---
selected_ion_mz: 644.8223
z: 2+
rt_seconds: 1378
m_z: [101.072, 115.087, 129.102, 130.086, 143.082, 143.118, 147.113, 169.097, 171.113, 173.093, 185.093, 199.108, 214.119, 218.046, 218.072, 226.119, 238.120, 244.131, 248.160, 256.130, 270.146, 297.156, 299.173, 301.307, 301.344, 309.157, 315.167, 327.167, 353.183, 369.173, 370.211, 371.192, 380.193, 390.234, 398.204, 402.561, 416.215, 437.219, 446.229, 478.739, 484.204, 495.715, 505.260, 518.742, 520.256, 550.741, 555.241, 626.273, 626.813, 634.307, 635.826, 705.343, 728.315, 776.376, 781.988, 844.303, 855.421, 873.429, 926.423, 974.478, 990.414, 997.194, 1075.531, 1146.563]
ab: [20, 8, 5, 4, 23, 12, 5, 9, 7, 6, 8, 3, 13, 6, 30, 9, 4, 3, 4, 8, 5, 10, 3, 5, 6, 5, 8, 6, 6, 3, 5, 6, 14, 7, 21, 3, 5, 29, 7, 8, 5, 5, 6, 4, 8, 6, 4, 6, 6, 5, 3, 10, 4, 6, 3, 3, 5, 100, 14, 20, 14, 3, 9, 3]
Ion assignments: 115.087: a2, 129.102: y1-H2O, 130.086: y1-NH3, 143.082: b2, 147.113: y1, 169.097: internal PA, 171.113: internal TP-CO, 173.093: internal AT, 199.108: internal TP, 214.119: b3, 226.119: internal AAT-H2O, 244.131: internal AAT, 248.160: y2, 270.146: internal TPA, 297.156: b4-H2O, 315.167: b4, 371.192: internal ATTP, 390.234: y4, 398.204: b5-H2O, 416.215: b5, 437.219: y9(2+), 478.739: y10-H2O(2+), 484.204: internal PAAED, 505.260: y5, 555.241: internal PAAEDA, 634.307: y6, 635.826: precursor-H2O(2+), 705.343: y7, 776.376: y8, 855.421: y9-H2O, 873.429: y9, 974.478: y10, 1075.531: y11, 1146.563: y12
Possible peptides: {"AAATTPAAEDAATK": "almost certain, 99%"}
Modifications: none
Formula: C53H89N15O22
Error: -0.5 ppm
Explained intensity: 63%
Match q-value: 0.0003
From protein: Neuromodulin (Gap43, P06837)
Location: 168-181
Taxon: Mus musculus
Measured neutral mass: 1287.630 Da

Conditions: The sample was obtained from Mus musculus. Conditions of this sample: strain: C57BL/10J; extract: SDS lysate, MED FASP LysC and trypsin digest. Proteins were subjected to digestion with trypsin. The spectra come from Q Exactive HF, and fragmentation was by HCD.